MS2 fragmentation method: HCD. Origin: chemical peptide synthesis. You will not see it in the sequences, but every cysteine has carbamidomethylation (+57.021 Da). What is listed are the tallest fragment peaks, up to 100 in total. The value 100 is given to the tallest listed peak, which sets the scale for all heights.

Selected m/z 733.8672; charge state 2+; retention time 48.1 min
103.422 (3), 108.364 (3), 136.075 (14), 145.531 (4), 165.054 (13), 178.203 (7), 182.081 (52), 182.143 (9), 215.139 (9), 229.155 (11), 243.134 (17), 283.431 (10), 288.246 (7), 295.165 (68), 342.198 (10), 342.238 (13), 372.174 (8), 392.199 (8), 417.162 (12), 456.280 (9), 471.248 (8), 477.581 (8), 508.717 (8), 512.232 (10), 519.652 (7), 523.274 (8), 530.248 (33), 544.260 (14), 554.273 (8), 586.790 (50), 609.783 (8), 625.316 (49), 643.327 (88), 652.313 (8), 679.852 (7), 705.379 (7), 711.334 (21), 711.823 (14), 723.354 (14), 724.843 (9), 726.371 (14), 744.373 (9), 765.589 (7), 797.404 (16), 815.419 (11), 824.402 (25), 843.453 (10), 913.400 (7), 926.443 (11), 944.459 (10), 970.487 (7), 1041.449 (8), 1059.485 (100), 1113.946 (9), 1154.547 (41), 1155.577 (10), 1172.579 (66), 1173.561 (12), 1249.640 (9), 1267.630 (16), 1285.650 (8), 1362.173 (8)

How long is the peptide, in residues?
Residues: 13.

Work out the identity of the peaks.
[(182.081, "y1 +Y"), (295.165, "y2 +L"), (523.274, "y4 +DI"), (652.313, "y5 +E"), (723.354, "y6 +A"), (824.402, "y7 +T"), (243.134, "b2 +IE"), (372.174, "b3 +E"), (544.260, "b5 +AT"), (643.327, "b6 +V"), (744.373, "b7 +T"), (815.419, "b8 +A"), (944.459, "b9 +E"), (1059.485, "b10 +D"), (1172.579, "b11 +I"), (1285.650, "b12 +L"), (625.316, "b6-H2O"), (726.371, "b7-H2O"), (797.404, "b8-H2O"), (926.443, "b9-H2O"), (1154.547, "b11-H2O"), (1267.630, "b12-H2O"), (215.139, "a2"), (417.162, "internal TAED"), (136.075, "immonium Y")]

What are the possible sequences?
#1 IEEATVTAEDILY, 99%

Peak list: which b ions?
b2, b3, b5, b6, b7, b8, b9, b10, b11 and b12.

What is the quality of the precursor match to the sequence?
+0.7 ppm, based on a calculated m/z of 733.8667.